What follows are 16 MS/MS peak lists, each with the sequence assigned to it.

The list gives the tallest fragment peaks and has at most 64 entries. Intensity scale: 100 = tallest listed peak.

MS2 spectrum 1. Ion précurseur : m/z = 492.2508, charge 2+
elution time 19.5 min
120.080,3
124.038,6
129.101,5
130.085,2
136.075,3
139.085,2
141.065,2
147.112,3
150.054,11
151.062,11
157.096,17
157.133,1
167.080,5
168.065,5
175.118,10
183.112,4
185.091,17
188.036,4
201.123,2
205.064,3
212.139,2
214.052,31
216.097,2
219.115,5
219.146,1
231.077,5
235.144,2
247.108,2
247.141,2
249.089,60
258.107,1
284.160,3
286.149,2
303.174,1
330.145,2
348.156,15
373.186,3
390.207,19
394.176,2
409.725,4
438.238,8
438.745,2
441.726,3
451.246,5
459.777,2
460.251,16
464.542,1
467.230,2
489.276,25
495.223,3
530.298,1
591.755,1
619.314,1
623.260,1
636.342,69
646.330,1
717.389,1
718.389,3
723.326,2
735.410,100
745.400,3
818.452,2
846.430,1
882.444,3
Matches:
#1 TM(+15.99)VFVSQR 99%
Formula: C42H70N12O13S
Calculated mass: 982.4906 Da
Precursor mass error: -3.6 ppm
Protein match: ATP-dependent RNA helicase glh-1 (glh-1, P34689)
Ion assignments: 120.080 is imm F, 175.118 is y1, 185.091 is b2-CH4SO, 216.097 is int SQ, 219.115 is int M(+15.99)V-CO, 219.146 is int VF-CO, 231.077 is b2-H2O, 247.108 is int M(+15.99)V, 247.141 is int VF, 249.089 is b2, 284.160 is b3-CH4SO, 286.149 is y2-NH3, 303.174 is y2, 330.145 is b3-H2O, 348.156 is b3, 390.207 is y3, 394.176 is int M(+15.99)VF, 409.725 is y7-CH4SO^2+, 441.726 is y7^2+, 460.251 is p-CH4SO^2+, 467.230 is a4, 489.276 is y4, 495.223 is b4, 619.314 is y5-NH3, 636.342 is y5, 718.389 is y6-NH3, 735.410 is y6, 818.452 is y7-CH4SO, 882.444 is y7

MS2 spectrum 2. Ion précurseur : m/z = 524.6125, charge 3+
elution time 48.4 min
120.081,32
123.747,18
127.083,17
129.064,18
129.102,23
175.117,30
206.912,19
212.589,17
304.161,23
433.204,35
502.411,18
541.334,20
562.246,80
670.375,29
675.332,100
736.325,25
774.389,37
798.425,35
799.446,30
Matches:
#1 KADLLEQVLEEER 99%
Formula: C67H114N18O25
Calculated mass: 1570.8203 Da
Precursor mass error: -2.9 ppm
Protein match: GRIP domain-containing protein (sql-1, D0Z5P0)
Ion assignments: 175.117 is y1, 304.161 is y2, 433.204 is y3, 541.334 is b5, 562.246 is y4, 670.375 is b6, 675.332 is y5

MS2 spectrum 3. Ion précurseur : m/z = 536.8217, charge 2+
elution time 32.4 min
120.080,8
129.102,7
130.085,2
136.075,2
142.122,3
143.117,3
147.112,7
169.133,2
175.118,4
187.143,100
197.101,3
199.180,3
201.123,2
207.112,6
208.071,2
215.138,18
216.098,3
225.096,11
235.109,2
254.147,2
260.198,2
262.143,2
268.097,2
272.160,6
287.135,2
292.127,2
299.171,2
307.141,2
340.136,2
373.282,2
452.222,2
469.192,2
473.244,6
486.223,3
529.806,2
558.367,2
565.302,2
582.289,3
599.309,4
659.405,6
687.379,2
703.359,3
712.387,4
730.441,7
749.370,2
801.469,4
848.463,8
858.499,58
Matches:
#1 TIGAATNAILK 99%
Formula: C47H85N13O15
Calculated mass: 1071.6288 Da
Precursor mass error: +0.0 ppm
Protein match: WD_REPEATS_REGION domain-containing protein (CELE_F47G4.4, Q9XTS1)
Ion assignments: 129.102 is y1-H2O, 130.085 is y1-NH3, 147.112 is y1, 187.143 is a2, 215.138 is b2, 216.098 is int TN, 254.147 is b3-H2O, 260.198 is y2, 272.160 is b3, 287.135 is int ATN, 299.171 is int NAI, 373.282 is y3, 558.367 is y5, 659.405 is y6, 730.441 is y7, 801.469 is y8, 858.499 is y9

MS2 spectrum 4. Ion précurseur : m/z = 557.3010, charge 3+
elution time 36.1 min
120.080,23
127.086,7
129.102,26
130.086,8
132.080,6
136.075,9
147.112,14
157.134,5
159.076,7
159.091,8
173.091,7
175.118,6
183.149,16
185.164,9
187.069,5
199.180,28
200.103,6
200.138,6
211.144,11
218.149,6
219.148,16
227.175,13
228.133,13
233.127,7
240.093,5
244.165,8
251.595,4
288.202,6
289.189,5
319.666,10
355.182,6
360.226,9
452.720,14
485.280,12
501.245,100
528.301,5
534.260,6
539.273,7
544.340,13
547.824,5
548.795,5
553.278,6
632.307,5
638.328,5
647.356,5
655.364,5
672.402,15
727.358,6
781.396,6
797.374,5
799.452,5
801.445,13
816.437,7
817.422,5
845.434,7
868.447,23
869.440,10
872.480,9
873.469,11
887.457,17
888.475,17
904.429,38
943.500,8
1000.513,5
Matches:
#1 LNAQQTAAAEQAIAAAK 99%
Formula: C70H120N22O25
Calculated mass: 1668.8795 Da
Precursor mass error: +1.0 ppm
Protein match: Amphiphysin (amph-1, Q21004)
Ion assignments: 129.102 is y1-H2O, 130.086 is y1-NH3, 147.112 is y1, 200.138 is a2, 218.149 is y2, 228.133 is b2, 289.189 is y3, 360.226 is y4, 544.340 is y6, 638.328 is b6-H2O, 672.402 is y7, 801.445 is y8, 869.440 is b9, 872.480 is y9

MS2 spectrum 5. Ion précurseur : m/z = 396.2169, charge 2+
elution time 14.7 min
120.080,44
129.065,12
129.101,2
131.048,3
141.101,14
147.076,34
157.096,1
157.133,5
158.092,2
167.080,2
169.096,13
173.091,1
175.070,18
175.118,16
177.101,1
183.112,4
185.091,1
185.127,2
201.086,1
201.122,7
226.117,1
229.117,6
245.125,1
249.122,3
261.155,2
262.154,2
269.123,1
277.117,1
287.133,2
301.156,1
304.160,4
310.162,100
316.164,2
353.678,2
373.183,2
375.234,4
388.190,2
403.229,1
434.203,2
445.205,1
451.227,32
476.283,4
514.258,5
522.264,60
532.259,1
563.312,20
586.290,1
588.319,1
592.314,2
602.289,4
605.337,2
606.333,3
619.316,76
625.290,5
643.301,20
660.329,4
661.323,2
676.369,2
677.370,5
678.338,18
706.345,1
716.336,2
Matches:
#1 LDSTLSR 90%
Formula: C32H58N10O13
Calculated mass: 790.4185 Da
Precursor mass error: +1.0 ppm
Ion assignments: 158.092 is y1-NH3, 175.118 is y1, 201.122 is a2, 229.117 is b2, 245.125 is y2-NH3, 262.154 is y2, 375.234 is y3, 476.283 is y4, 563.312 is y5, 660.329 is y6-H2O, 678.338 is y6

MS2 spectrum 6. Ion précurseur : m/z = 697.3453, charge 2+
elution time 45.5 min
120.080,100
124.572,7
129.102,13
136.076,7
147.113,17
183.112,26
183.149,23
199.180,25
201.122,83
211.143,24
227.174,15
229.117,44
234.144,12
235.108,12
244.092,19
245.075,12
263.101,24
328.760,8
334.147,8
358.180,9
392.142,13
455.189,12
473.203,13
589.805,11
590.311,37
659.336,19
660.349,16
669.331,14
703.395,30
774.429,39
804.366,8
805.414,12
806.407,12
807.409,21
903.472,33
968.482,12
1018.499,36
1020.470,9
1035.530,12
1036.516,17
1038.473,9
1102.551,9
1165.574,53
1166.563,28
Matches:
#1 EVFDEAINELSK 99%
Formula: C61H96N14O23
Calculated mass: 1392.6773 Da
Precursor mass error: -0.9 ppm
Protein match: DNA replication licensing factor mcm-4 (mcm-4, Q95XQ8)
Ion assignments: 120.080 is imm F, 129.102 is y1-H2O, 147.113 is y1, 201.122 is a2, 229.117 is b2, 234.144 is y2, 235.108 is int FD-CO, 244.092 is int NE, 245.075 is int DE, 263.101 is int FD, 392.142 is int FDE, 473.203 is b4-H2O, 590.311 is y5, 703.395 is y6, 774.429 is y7, 804.366 is b7, 903.472 is y8, 1018.499 is y9, 1165.574 is y10

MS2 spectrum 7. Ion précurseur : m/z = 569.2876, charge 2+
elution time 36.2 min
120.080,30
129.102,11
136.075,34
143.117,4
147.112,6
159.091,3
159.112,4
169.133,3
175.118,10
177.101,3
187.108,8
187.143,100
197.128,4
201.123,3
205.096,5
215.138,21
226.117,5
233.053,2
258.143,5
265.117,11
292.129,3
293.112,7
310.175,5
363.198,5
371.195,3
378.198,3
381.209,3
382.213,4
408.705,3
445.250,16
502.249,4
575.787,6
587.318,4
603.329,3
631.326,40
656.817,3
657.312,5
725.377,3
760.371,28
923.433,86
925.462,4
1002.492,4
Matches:
#1 TIYEWGNVR 99%
Formula: C52H76N14O15
Calculated mass: 1136.5615 Da
Precursor mass error: -0.7 ppm
Protein match: SWIM-type domain-containing protein (ebax-1, Q21875)
Ion assignments: 136.075 is imm Y, 159.091 is imm W, 175.118 is y1, 187.143 is a2, 197.128 is b2-H2O, 215.138 is b2, 265.117 is int YE-CO, 293.112 is int YE, 378.198 is b3, 445.250 is y4, 631.326 is y5, 760.371 is y6, 923.433 is y7

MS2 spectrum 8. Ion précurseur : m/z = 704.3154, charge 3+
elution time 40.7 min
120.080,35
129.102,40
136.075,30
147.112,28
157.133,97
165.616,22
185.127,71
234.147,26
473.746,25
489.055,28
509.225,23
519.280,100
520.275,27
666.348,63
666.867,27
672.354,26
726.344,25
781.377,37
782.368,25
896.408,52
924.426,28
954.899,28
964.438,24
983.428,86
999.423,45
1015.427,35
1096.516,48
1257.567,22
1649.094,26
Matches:
#1 LAEEGHAFC(+57.02)LSDDFPTSSK 99%
Formula: C91H135N23O33S
Calculated mass: 2109.9313 Da
Precursor mass error: -3.3 ppm
Protein match: Queuine tRNA-ribosyltransferase accessory subunit 2 (tgt-2, Q9NEU3)
Ion assignments: 120.080 is imm F, 129.102 is y1-H2O, 147.112 is y1, 157.133 is a2, 185.127 is b2, 234.147 is y2, 519.280 is y5, 666.348 is y6, 781.377 is y7, 896.408 is y8, 954.899 is y17-H2O^2+, 983.428 is y9, 999.423 is y18^2+, 1015.427 is b9, 1096.516 is y10

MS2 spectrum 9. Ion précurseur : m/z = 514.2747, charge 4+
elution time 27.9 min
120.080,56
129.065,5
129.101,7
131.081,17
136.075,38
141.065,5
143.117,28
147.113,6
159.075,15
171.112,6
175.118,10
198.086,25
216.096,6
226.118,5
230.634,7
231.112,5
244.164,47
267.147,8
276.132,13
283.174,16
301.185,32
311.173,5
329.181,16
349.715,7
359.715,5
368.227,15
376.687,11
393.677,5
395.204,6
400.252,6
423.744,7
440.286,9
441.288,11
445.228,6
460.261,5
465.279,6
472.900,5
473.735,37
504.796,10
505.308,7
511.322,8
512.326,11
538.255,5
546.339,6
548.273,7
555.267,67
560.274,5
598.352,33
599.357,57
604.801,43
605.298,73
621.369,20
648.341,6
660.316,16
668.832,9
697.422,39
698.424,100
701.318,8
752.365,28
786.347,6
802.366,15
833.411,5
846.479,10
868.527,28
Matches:
#1 IIHTVGPQVYGNVTDERR 99%
Formula: C89H144N28O28
Calculated mass: 2053.0705 Da
Precursor mass error: -0.4 ppm
Protein match: Macro domain-containing protein (B0035.3, Q17432)
Ion assignments: 136.075 is imm Y, 175.118 is y1, 226.118 is y5^3+, 230.634 is y3^2+, 359.715 is b7^2+, 395.204 is int HTVG, 423.744 is b8^2+, 445.228 is y7^2+, 460.261 is y3, 465.279 is b4, 473.735 is y8^2+, 546.339 is b5-H2O, 555.267 is y9^2+, 604.801 is y10^2+, 621.369 is b6, 660.316 is y11-NH3^2+, 668.832 is y11^2+, 846.479 is b8

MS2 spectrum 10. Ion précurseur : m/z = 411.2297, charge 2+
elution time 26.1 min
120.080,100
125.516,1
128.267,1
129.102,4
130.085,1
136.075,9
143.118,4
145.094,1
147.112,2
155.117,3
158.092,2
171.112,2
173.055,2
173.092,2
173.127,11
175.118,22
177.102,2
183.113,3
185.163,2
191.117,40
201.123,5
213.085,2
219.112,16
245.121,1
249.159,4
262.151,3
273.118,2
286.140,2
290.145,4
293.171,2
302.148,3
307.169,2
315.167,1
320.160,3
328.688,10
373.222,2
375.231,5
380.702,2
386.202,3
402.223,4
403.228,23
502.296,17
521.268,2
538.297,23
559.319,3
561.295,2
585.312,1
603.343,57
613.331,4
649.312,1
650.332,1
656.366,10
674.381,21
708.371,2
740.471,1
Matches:
#1 FATVIDR 99%
Formula: C37H60N10O11
Calculated mass: 820.4443 Da
Precursor mass error: +0.7 ppm
Ion assignments: 120.080 is imm F, 158.092 is y1-NH3, 173.092 is int AT, 173.127 is int TV-CO, 175.118 is y1, 183.113 is int TV-H2O, 191.117 is a2, 201.123 is int TV, 219.112 is b2, 273.118 is y2-NH3, 290.145 is y2, 293.171 is y5-H2O^2+, 302.148 is b3-H2O, 320.160 is b3, 328.688 is y6-H2O^2+, 386.202 is y3-NH3, 402.223 is p-H2O^2+, 403.228 is y3, 502.296 is y4, 603.343 is y5, 656.366 is y6-H2O, 674.381 is y6

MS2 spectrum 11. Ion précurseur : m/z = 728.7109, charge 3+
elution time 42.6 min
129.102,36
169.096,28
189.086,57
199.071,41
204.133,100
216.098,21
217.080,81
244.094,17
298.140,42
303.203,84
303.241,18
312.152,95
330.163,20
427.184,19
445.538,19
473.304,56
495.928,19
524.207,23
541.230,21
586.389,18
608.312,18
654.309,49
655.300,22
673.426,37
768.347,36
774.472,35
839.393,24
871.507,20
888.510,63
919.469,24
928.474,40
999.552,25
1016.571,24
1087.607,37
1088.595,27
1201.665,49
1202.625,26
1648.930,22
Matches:
#1 DTLPAEENLNAQNTSIGIVGK 99%
Formula: C92H154N26O35
Calculated mass: 2183.1070 Da
Precursor mass error: +1.8 ppm
Protein match: Proteasome subunit alpha type-1 (pas-6, O44156)
Ion assignments: 129.102 is y1-H2O, 169.096 is int PA, 189.086 is a2, 199.071 is b2-H2O, 204.133 is y2, 216.098 is int NT, 217.080 is b2, 244.094 is int EN, 298.140 is int PAE, 303.203 is y3, 312.152 is b3-H2O, 330.163 is b3, 473.304 is y5, 586.389 is y6, 654.309 is int PAEENL, 673.426 is y7, 774.472 is y8, 888.510 is y9, 919.469 is y18-NH3^2+, 999.552 is y10-NH3, 1016.571 is y10, 1087.607 is y11, 1201.665 is y12

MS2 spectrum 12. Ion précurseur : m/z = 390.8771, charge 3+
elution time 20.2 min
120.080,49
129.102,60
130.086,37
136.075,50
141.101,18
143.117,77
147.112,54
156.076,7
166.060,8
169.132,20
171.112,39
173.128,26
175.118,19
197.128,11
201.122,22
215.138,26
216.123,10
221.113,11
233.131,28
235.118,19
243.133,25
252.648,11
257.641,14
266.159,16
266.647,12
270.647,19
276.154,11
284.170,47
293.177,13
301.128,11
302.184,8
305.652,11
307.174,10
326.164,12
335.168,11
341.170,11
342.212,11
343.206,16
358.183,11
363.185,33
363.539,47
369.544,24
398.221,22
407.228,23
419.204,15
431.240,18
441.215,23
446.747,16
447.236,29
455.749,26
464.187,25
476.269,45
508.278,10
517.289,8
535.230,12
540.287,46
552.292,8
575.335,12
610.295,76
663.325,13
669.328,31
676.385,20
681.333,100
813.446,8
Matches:
#1 M(+15.99)LPHTVISEK 99%
Formula: C51H87N13O16S
Calculated mass: 1169.6114 Da
Precursor mass error: -1.7 ppm
Protein match: Clustered mitochondria protein homolog (clu-1, P34466)
Ion assignments: 129.102 is y1-H2O, 130.086 is y1-NH3, 147.112 is y1, 197.128 is b2-CH4SO, 233.131 is a2, 276.154 is y2, 358.183 is b3, 363.185 is y3, 369.544 is p-CH4SO^3+, 398.221 is y7-H2O^2+, 407.228 is y7^2+, 431.240 is b4-CH4SO, 446.747 is y8-H2O^2+, 447.236 is y8-NH3^2+, 455.749 is y8^2+, 476.269 is y4, 575.335 is y5, 676.385 is y6, 813.446 is y7

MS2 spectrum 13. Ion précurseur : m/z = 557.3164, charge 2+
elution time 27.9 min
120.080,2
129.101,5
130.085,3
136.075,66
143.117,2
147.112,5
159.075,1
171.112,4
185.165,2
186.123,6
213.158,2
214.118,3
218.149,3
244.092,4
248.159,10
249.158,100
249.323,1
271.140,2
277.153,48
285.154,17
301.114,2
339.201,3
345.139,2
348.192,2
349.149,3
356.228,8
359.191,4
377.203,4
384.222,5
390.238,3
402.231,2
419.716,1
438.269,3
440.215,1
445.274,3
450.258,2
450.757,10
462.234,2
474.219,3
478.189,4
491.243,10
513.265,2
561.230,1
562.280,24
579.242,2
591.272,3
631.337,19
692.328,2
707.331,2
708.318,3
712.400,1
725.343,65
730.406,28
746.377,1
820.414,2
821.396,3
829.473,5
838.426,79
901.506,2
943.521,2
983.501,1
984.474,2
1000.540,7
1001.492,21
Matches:
#1 LGNVVGENLAK 99%
Formula: C48H84N14O16
Calculated mass: 1112.6190 Da
Precursor mass error: -0.7 ppm
Protein match: Origin recognition complex subunit 5 C-terminal domain-containing protein (orc-5, Q23249)
Ion assignments: 129.101 is y1-H2O, 130.085 is y1-NH3, 143.117 is a2, 147.112 is y1, 171.112 is b2, 218.149 is y2, 285.154 is b3, 356.228 is a4, 384.222 is b4, 445.274 is y4, 631.337 is y6, 712.400 is y7-H2O, 730.406 is y7, 829.473 is y8, 943.521 is y9, 1000.540 is y10

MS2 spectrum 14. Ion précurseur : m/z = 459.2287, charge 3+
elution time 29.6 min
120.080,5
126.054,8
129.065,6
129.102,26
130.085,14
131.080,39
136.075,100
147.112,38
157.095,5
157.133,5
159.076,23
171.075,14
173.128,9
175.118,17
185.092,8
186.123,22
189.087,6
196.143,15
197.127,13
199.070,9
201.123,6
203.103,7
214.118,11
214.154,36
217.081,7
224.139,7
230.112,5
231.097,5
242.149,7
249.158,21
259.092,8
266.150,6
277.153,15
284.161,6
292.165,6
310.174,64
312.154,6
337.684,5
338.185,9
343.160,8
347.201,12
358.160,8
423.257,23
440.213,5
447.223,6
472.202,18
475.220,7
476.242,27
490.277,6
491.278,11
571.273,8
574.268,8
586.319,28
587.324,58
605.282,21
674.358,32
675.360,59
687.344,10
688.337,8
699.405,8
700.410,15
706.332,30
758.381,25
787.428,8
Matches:
#1 NVEEVVTEETAR 99%
Formula: C56H94N16O24
Calculated mass: 1374.6627 Da
Precursor mass error: +1.1 ppm
Protein match: BUB1 N-terminal domain-containing protein (san-1, O02053)
Ion assignments: 175.118 is y1, 186.123 is a2, 214.118 is b2, 230.112 is y4-NH3^2+, 343.160 is b3, 347.201 is y3, 472.202 is b4, 476.242 is y4, 571.273 is b5, 605.282 is y5, 688.337 is p^2+, 706.332 is y6

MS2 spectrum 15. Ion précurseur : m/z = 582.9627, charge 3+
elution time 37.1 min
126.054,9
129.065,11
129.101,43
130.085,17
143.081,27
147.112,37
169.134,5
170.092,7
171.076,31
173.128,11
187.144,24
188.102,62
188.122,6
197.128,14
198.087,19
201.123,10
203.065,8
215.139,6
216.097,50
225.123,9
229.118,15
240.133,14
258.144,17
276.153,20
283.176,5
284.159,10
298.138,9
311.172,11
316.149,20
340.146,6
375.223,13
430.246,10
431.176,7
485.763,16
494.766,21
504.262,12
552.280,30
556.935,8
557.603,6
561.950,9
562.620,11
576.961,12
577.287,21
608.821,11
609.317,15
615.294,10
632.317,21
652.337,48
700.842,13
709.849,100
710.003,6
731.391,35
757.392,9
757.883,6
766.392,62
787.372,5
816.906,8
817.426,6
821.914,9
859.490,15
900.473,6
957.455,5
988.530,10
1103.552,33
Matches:
#1 NTLDSIDEKVQEVEK 99%
Formula: C73H123N19O30
Calculated mass: 1745.8683 Da
Precursor mass error: -1.2 ppm
Ion assignments: 129.101 is y1-H2O, 130.085 is y1-NH3, 147.112 is y1, 173.128 is int SI-CO, 187.144 is int TL-CO, 188.102 is a2, 197.128 is int TL-H2O, 198.087 is b2-H2O, 201.123 is int SI, 203.065 is int DS, 215.139 is int TL, 216.097 is b2, 229.118 is int LD, 258.144 is y2-H2O, 276.153 is y2, 298.138 is int LDS-H2O, 311.172 is b3-H2O, 316.149 is int LDS, 375.223 is y3, 430.246 is y7^2+, 431.176 is int DSID, 485.763 is y8-H2O^2+, 494.766 is y8^2+, 504.262 is y4, 552.280 is y9^2+, 576.961 is p-H2O^3+, 577.287 is p-NH3^3+, 608.821 is y10^2+, 609.317 is y10^2+ 13C, 615.294 is y5-NH3, 632.317 is y5, 652.337 is y11^2+, 700.842 is y12-H2O^2+, 709.849 is y12^2+, 731.391 is y6, 757.392 is y13-H2O^2+, 757.883 is y13-NH3^2+, 766.392 is y13^2+, 859.490 is y7, 988.530 is y8, 1103.552 is y9

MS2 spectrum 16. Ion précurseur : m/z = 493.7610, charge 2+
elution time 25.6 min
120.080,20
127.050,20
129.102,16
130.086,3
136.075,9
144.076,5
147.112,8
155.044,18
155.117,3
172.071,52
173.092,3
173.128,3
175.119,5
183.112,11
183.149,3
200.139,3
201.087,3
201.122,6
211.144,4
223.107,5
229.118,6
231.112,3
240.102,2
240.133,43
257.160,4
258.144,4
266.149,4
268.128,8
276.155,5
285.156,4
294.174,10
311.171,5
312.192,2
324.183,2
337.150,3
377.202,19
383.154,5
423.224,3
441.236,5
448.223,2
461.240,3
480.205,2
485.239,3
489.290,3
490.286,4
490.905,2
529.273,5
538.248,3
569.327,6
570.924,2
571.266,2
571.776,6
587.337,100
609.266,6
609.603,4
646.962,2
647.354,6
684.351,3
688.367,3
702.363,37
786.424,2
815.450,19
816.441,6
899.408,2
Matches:
#1 GNIDPLTEK 99%
Formula: C42H71N11O16
Calculated mass: 985.5080 Da
Precursor mass error: -0.6 ppm
Protein match: RNA-directed RNA polymerase (rrf-1, G5ECM1)
Ion assignments: 129.102 is y1-H2O, 130.086 is y1-NH3, 144.076 is a2, 147.112 is y1, 155.044 is b2-NH3, 172.071 is b2, 183.149 is int PL-CO, 201.122 is int ID-CO, 211.144 is int PL, 229.118 is int ID, 257.160 is a3, 258.144 is y2-H2O, 268.128 is b3-NH3, 276.155 is y2, 285.156 is b3, 294.174 is y5^2+, 312.192 is int PLT, 377.202 is y3, 383.154 is b4-NH3, 441.236 is int PLTE, 480.205 is b5-NH3, 490.286 is y4, 569.327 is y5-H2O, 587.337 is y5, 684.351 is y6-H2O, 702.363 is y6, 815.450 is y7

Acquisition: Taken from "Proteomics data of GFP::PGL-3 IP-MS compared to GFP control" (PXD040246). Biological source: Caenorhabditis elegans. Recorded for this sample: material: embryos; treatment: heat stress (26 °C); extract: GFP-Trap immunoprecipitation. Digestion of the proteins employed trypsin. These are HCD spectra acquired on Orbitrap Exploris 480.